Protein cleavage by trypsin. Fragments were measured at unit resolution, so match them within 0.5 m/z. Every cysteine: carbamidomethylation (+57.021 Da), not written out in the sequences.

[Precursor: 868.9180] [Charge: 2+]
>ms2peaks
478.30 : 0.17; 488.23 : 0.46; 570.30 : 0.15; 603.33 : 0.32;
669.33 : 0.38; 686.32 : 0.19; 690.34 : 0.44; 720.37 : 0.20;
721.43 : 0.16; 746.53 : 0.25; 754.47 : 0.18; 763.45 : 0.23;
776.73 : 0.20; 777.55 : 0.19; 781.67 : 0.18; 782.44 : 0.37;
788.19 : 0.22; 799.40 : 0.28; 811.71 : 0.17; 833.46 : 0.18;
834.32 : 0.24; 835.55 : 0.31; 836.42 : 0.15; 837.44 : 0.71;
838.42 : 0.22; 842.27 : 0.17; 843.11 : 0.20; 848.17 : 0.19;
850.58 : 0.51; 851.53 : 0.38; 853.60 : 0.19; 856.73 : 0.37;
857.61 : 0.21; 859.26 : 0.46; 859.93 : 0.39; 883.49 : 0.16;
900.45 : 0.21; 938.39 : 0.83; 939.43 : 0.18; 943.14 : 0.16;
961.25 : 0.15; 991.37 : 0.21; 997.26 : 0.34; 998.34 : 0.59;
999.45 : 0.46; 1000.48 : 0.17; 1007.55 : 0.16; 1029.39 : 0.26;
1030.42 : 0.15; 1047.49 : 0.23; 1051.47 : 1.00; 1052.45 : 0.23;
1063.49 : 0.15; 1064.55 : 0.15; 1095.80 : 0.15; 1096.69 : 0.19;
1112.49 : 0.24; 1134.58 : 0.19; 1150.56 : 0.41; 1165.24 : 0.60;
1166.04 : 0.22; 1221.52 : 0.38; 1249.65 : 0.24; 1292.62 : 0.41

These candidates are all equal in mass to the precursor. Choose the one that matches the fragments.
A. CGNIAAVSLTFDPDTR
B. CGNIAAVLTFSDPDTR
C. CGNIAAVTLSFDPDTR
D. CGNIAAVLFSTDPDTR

Candidate B.

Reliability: 99%
Annotated peaks:
y4	488.23
b6-NH3	570.30
y5	603.33
b7-NH3	669.33
b7	686.32
y6	690.34
b8	799.40
y7	837.44
y7 13C	838.42
precursor-H2O++	859.93
b9-NH3	883.49
b9	900.45
y8	938.39
y8 13C	939.43
b10	1047.49
y9	1051.47
y9 13C	1052.45
b11	1134.58
y10	1150.56
y11	1221.52
b12	1249.65
y12	1292.62